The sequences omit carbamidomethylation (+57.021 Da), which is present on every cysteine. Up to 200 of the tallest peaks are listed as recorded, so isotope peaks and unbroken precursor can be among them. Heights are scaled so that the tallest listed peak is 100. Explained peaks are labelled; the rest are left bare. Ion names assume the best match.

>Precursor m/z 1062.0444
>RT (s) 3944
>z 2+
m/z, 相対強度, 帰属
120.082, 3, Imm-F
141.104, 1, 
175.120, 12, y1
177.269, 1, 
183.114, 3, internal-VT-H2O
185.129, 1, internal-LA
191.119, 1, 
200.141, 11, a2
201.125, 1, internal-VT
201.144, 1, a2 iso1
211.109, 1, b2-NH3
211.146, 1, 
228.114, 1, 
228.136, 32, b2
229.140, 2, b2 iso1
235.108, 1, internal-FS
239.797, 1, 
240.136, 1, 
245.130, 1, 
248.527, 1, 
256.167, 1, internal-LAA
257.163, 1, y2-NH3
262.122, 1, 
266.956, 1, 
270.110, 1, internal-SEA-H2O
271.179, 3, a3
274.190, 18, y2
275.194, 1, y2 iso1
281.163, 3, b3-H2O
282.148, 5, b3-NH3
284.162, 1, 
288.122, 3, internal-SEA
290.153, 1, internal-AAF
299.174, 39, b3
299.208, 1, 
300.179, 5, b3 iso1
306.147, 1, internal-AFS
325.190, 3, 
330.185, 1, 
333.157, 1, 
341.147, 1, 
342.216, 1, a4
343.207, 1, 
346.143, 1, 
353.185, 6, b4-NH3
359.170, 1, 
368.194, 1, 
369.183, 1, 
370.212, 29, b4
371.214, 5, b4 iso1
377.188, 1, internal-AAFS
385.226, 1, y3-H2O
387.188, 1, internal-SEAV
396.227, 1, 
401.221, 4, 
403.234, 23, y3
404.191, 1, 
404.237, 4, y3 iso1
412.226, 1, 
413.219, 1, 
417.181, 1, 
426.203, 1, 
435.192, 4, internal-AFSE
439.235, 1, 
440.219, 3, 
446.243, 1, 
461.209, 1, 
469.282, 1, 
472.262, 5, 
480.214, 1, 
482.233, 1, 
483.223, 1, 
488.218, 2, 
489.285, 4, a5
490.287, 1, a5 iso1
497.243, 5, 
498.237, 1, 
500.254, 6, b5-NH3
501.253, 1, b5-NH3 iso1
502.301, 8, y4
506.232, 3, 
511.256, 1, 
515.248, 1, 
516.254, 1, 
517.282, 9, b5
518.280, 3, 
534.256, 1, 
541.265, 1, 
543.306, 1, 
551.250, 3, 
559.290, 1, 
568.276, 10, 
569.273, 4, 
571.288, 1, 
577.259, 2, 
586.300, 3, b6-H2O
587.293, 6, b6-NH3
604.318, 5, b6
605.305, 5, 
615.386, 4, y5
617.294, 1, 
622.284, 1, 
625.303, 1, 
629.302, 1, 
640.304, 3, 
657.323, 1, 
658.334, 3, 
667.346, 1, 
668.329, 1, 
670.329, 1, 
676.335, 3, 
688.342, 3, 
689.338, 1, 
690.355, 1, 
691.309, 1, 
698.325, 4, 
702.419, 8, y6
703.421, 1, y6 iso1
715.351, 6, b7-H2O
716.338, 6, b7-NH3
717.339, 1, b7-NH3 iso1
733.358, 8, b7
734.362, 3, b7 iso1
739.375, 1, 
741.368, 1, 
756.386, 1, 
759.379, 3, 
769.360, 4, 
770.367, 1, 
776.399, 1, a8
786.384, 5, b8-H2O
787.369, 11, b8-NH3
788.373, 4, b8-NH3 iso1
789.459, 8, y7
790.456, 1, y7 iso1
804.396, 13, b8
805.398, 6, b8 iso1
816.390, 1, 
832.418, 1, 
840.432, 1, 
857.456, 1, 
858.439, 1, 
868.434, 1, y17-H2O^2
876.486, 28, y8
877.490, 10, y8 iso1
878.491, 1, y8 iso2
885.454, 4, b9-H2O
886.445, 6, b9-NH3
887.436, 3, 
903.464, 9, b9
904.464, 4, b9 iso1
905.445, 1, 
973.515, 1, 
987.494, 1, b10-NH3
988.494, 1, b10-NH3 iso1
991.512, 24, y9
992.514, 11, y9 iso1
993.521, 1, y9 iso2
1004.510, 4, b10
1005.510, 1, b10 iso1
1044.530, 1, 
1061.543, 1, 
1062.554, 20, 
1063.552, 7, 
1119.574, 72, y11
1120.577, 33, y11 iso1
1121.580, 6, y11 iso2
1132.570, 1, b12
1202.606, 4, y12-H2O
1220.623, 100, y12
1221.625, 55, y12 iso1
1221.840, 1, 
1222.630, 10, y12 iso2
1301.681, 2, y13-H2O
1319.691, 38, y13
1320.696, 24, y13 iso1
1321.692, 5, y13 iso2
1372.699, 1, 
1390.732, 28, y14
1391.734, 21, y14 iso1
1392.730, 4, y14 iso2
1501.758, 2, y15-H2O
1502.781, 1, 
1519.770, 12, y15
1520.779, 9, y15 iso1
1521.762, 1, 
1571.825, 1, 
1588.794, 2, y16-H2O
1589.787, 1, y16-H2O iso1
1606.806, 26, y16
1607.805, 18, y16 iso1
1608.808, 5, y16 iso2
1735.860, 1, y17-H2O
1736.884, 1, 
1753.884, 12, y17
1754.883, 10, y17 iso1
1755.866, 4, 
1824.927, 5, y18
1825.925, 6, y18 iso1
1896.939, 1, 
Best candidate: NLAAFSEAVTGADSSSLVEVR - 0.99
Molecular formula: C90H147N25O34
Precursor error: +9.4 ppm
Intensity explained: 84%
Backbone bonds with an ion: 18 of 20
Protein: Ephrin type-A receptor 8 (EPHA8, P29322)
Neutral mass: 2122.074 Da
Order taken from the database: N1-L2, G11-A12

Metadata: The specimen is from Homo sapiens. enzyme=trypsin. Peptide fragmentation: HCD.